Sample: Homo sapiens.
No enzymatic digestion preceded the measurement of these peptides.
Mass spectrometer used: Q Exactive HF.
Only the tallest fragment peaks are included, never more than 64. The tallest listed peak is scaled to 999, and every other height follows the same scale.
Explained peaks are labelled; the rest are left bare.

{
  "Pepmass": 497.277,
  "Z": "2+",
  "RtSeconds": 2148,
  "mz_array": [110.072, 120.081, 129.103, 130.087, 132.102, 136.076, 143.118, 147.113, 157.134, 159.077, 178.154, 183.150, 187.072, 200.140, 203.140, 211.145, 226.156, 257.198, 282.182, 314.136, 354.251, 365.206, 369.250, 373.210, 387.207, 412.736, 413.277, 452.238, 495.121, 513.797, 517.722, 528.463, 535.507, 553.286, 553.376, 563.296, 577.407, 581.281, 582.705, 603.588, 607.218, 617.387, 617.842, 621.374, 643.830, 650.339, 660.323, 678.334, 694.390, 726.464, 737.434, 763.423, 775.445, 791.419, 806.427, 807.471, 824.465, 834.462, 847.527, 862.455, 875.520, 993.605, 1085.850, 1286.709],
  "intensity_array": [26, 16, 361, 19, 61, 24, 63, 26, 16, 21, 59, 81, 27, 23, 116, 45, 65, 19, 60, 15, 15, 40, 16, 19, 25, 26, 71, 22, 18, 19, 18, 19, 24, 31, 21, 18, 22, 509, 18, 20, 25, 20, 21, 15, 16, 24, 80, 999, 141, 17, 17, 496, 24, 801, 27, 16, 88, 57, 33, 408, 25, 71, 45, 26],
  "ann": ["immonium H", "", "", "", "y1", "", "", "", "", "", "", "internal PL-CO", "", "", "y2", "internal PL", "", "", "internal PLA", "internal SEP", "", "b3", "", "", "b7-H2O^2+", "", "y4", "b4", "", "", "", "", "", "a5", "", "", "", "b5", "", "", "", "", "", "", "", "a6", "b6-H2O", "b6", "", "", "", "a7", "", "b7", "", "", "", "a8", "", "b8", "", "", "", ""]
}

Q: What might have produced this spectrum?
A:
- RAHSEPLAL	99%

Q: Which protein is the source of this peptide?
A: DDB1- and CUL4-associated factor 15 (DCAF15, Q66K64), residues 356 to 364.